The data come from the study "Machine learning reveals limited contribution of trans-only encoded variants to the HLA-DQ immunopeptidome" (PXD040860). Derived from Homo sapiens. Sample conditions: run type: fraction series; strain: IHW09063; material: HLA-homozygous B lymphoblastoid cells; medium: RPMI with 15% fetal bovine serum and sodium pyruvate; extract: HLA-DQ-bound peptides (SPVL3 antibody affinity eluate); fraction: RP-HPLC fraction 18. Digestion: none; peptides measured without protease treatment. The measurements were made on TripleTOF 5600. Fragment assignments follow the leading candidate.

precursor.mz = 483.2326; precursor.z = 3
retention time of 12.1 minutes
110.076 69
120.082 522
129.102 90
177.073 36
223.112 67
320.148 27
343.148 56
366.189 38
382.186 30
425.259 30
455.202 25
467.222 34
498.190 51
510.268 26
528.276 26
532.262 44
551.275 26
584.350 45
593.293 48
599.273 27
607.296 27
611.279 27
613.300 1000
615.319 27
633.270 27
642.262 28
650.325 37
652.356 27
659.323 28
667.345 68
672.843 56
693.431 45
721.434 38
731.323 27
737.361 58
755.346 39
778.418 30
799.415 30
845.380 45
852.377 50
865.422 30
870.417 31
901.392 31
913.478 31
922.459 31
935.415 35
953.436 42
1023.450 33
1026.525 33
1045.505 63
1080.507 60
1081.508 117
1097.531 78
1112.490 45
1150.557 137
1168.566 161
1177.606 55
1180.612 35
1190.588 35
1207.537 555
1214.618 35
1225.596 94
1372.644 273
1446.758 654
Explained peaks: 223.112 (y2); 584.350 (b5); 778.418 (b7); 865.422 (b8); 1081.508 (b10); 1168.566 (b11); 1225.596 (b12); 613.300 (b12(2+)); 1372.644 (b13); 532.262 (b10-H2O(2+)); 1150.557 (b11-H2O); 1207.537 (b12-H2O); 120.082 (F immonium)
Suggested sequence: KNLDLHGSTDSGFG 98%
Modifications: none; Mass error: +1.4 ppm; Share of listed intensity explained: 54%; Protein match: Interleukin-10 receptor subunit alpha (IL10RA, Q13651); Residues: 309-322; Measured neutral mass: 1446.676 Da